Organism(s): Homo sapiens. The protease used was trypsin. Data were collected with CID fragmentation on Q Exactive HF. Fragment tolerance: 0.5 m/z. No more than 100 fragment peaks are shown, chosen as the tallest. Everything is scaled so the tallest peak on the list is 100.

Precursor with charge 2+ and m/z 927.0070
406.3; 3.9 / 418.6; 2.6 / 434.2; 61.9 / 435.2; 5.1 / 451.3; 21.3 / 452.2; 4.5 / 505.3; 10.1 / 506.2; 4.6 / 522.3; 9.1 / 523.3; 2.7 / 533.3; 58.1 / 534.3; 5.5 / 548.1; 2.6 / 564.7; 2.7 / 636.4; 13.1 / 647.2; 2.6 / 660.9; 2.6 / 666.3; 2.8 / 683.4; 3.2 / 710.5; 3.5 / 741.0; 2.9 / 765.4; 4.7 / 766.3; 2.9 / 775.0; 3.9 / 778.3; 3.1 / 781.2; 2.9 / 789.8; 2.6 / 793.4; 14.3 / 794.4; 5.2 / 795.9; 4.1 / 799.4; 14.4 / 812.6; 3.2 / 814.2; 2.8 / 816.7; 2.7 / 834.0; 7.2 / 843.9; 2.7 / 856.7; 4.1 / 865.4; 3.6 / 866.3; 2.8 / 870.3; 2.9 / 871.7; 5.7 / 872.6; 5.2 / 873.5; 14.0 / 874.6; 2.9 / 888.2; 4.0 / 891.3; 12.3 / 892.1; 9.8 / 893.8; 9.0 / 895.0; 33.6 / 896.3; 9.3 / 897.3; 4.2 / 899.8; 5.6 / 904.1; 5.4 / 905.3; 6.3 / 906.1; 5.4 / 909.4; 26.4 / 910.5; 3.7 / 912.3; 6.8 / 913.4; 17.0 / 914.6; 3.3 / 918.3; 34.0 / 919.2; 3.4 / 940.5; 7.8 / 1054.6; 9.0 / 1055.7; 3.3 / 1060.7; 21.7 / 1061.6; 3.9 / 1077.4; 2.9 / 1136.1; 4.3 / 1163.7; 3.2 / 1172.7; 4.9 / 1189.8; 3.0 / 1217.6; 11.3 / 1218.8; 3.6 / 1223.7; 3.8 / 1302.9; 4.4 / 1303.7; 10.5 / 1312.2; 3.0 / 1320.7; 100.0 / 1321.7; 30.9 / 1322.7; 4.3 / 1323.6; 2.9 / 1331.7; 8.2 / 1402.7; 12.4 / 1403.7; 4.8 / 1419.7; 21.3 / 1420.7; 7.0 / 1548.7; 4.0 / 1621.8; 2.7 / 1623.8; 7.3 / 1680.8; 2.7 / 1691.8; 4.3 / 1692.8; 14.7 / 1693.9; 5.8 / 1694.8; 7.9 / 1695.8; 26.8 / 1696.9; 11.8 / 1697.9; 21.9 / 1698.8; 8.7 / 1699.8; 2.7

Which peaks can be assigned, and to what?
{"y1 +K[TMTpro]": 451.3, "y2 +A": 522.3, "y3 +N": 636.4, "y4 +Y": 799.4, "y5 +N": 913.4, "y6 +F": 1060.7, "y7 +Y": 1223.7, "y8 +P": 1320.7, "y8 2+": 660.9, "y9 +V": 1419.7, "b1 +[TMTpro]-E": 434.2, "b2 +V": 533.3, "b4 +PY": 793.4, "b5 +F": 940.5, "b6 +N": 1054.6, "b7 +Y": 1217.6, "b8 +N": 1331.7, "b9 +A": 1402.7, "a1": 406.3, "a4": 765.4, "a2 or y2-NH3": 505.3, "y8-NH3 or a8": 1303.7, "precursor-H2O 2+": 918.3, "b1 13C": 435.2, "y1 13C": 452.2, "y2 13C": 523.3, "b2 13C": 534.3, "b4 13C": 794.4, "y5 13C": 914.6, "b6 13C": 1055.7, "y6 13C": 1061.6, "b7 13C": 1218.8, "y8 13C": 1321.7, "b9 13C": 1403.7, "y9 13C": 1420.7}

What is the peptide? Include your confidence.
[TMTpro]-EVPYFNYNAK[TMTpro] [99%]

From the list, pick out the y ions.
y1, y2, y3, y4, y5, y6, y7, y8 and y9.

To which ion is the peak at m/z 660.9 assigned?
The identity of the m/z 660.9 peak is y8 2+: the last 8 residues (PYFNYNAK), charge 2+.

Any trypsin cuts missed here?
No missed sites.

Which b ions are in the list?
b1, b2, b4, b5, b6, b7, b8 and b9.